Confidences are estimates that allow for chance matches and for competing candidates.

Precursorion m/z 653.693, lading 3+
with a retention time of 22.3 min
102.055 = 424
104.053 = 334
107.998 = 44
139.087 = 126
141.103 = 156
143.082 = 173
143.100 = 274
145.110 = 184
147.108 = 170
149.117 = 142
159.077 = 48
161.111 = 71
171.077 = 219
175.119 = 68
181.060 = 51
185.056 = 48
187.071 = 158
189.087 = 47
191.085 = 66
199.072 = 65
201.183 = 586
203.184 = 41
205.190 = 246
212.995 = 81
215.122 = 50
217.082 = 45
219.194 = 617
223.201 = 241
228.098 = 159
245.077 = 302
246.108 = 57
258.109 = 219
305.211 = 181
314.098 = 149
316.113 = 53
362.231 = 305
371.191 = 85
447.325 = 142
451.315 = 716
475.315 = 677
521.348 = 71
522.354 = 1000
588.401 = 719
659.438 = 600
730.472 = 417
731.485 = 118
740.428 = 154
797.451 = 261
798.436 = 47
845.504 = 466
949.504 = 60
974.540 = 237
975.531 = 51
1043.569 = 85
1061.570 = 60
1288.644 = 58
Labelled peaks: y1 +K(+304.21) (451.315), y2 +A (522.354), y4 +SM (740.428), y5 +G (797.451), b1 +(+304.21)-G (362.231), b2 +I (475.315), b3 +L (588.401), b4 +A (659.438), b5 +A (730.472), b6 +D (845.504), b7 +E (974.540), b8 +S (1061.570), b8-H2O (1043.569), b11-H2O (1288.644), a2 (447.325), int AA (143.082), int TG (159.077), int ST-H2O (171.077), int AD (187.071), int ST (189.087), int ES-H2O (199.072), int ES (217.082), int STG-H2O (228.098), int DE (245.077), int STG (246.108), int AAD (258.109), int ADE (316.113), int LAAD (371.191), immonium E (102.055), immonium M (104.053), whole tag (305.211)
Assignment: (+304.21)-GILAADESTGSMAK(+304.21)
Estimated confidence: secure
Modified residues: an iTRAQ 8-plex tag on the N-terminus and an iTRAQ 8-plex tag on K14; Bonds covered: 12 of 13; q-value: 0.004; Protein: Fructose-bisphosphate aldolase (A0A3Q1ERN4); Taxon: Acanthochromis polyacanthus; Order not fixed by the main ion series: S11-M12

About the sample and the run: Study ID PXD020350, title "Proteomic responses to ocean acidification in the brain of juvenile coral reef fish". Source organism: Acanthochromis polyacanthus. Whole brain proteins from AllPrep flow-through, acetone precipitated, urea lysis, trypsin digestion, Sep-Pak desalting, iTRAQ 8-plex labelling of pooled samples, SCX fractionation into 15 fractions, nanoLC-MS/MS on Q Exactive HF, positive mode, top-10 HCD, three technical replicates. Conditions of this sample: material: whole brain; time: juvenile, 5 weeks old; extract: protein, tryptic peptides, SCX fractionated; mixed channels: control and elevated CO2 (short-term, long-term, inter-generational) for sensitive and tolerant parental phenotypes. The digesting enzyme was trypsin. Measurements were performed with Q Exactive HF as the instrument.